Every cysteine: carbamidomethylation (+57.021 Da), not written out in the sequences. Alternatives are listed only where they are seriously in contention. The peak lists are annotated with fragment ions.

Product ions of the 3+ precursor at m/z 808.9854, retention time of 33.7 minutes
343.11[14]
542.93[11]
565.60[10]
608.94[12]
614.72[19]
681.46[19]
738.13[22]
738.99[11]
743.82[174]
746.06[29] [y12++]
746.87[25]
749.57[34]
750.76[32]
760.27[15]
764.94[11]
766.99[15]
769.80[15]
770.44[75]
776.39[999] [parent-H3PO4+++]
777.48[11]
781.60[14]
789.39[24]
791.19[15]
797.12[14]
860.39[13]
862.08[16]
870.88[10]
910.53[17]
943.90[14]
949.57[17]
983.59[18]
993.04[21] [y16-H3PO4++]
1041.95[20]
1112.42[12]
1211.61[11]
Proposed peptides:
  RADS[Phospho]ES[Phospho]EEDEQESEEVRLK, probability 60%
  RADSES[Phospho]EEDEQES[Phospho]EEVRLK, probability 20%
  RADS[Phospho]ESEEDEQES[Phospho]EEVRLK, probability 10%
Positional isomers that this scan does not fully resolve.
Protein match: Splicing factor C9orf78 homolog (Q3TQI7); Residues: 12-30; Organism: Mus musculus; Precursor neutral mass: 2423.934 Da

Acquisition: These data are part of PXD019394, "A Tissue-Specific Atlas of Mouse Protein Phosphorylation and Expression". The sample derives from Mus musculus. The sample: run type: fraction series; material: testis; extract: phosphopeptides, SCX-IMAC enrichment; fraction: 10. The protease used was trypsin. Fragmentation was carried out by CID, with LTQ Orbitrap as the instrument. Fragments were measured at unit resolution, so match them within 0.5 m/z.